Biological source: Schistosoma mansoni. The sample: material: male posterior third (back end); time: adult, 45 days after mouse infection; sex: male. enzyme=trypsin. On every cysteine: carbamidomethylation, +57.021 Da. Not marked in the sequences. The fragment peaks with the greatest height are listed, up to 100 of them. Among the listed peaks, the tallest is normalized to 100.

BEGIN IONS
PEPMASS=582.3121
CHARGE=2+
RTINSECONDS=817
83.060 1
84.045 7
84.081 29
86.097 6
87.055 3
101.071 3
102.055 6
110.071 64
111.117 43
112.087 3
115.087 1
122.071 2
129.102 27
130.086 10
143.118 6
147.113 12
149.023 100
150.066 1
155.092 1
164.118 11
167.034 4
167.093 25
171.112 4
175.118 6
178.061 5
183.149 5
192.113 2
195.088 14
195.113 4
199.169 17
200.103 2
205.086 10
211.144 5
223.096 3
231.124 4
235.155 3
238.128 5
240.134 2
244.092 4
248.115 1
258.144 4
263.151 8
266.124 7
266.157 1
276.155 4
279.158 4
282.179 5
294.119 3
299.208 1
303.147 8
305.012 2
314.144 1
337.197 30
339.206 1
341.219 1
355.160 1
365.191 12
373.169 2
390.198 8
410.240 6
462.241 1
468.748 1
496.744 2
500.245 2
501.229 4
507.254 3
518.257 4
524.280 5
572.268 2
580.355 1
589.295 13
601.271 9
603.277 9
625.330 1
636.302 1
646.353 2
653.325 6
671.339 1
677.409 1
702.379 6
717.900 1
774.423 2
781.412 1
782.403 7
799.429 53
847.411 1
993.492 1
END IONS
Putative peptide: VAGHPLAQNEK 0.99
Modifications: none
Bonds covered: 9 of 10
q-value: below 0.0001
Source protein: Sorting nexin-3 (G4VLM8)
Location: 133-143
Protein's organism: Schistosoma mansoni
Residues the ladder does not order: V1-A2
Ion assignments:
Imm-E-H2O 84.045
Imm-K-NH3 84.081
Imm-L/I 86.097
Imm-N 87.055
Imm-Q 101.071
Imm-E 102.055
Imm-H 110.071
y1-H2O 129.102
y1-NH3 130.086
a2 143.118
y1 147.113
b2 171.112
y2-H2O 258.144
int(AGH) 266.124
y2 276.155
b6-H2O++ 279.158
int(PLA) 282.179
int(AQN) 314.144
a4 337.197
b4 365.191
y3-NH3 373.169
y3 390.198
int(PLAQ) 410.240
b5 462.241
y8++ 468.748
y4-H2O 500.245
y4-NH3 501.229
y4 518.257
int(PLAQN) 524.280
y5-NH3 572.268
y5 589.295
int(PLAQNE) 653.325
y6 702.379
b8 774.423
y7-H2O 781.412
y7-NH3 782.403
y7 799.429